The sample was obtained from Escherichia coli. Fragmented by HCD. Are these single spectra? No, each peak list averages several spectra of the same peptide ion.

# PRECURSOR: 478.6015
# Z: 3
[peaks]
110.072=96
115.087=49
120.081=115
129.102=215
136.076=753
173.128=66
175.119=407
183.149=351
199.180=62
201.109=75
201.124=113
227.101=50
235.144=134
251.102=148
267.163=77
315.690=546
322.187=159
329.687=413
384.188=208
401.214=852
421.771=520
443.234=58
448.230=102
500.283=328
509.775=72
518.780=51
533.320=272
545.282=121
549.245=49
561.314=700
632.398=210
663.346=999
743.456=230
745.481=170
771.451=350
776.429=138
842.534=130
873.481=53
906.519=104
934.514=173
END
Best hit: SRFGLPIYVPER (confidence 0.99)
Formula: C67H104N18O17
Monoisotopic mass: 1432.7827 Da
Matched intensity: 65%
Bonds covered: 7 of 11
Taxon: Escherichia coli
Labelled peaks: 120.081 [imm. F] | 136.076 [imm. Y] | 175.119 [y1+] | 201.109 [y3++] | 227.101 [int. PE] | 329.687 [b6++] | 384.188 [y3-NH3+] | 401.214 [y3+] | 448.230 [b4+] | 500.283 [y4+] | 533.320 [a5+] | 561.314 [b5+] | 663.346 [y5+] | 743.456 [a7+] | 771.451 [b7+] | 776.429 [y6+] | 873.481 [y7+] | 906.519 [a8+] | 934.514 [b8+]